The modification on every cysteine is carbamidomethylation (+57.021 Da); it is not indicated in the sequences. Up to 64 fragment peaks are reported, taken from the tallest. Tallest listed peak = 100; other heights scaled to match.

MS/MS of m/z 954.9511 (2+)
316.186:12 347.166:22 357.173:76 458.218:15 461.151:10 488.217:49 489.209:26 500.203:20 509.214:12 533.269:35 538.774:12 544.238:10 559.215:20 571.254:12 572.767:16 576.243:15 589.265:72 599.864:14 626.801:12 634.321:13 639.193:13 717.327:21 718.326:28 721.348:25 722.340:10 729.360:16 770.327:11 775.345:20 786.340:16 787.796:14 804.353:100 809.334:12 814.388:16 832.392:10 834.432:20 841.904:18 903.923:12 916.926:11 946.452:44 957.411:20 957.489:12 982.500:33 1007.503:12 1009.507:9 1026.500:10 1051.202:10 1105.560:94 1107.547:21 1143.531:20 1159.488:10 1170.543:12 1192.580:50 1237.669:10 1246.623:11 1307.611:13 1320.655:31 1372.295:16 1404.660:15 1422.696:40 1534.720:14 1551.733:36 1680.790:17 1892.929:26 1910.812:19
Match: DIQMTQSP[Oxidation]STLSASVGDR
Match confidence: outside chance
What each peak is:
347.166: y_3
357.173: b_3
488.217: b_4
489.209: internal QMTQ
533.269: y_5
571.254: b_5-H2O
589.265: b_5
717.327: b_6
786.340: b_7-H2O
804.353: b_7
832.392: y_16-NH3++
946.452: precursor-NH3++
1105.560: y_11
1192.580: y_12
1320.655: y_13
1404.660: y_14-NH3
1534.720: y_15-H2O
1680.790: y_16

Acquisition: The sample material stems from Homo sapiens. Enzyme: trypsin. The mass spectrometer used for acquisition was timsTOF Pro. Processing: isotope clusters collapsed and converted to charge 1; other peaks left as measured.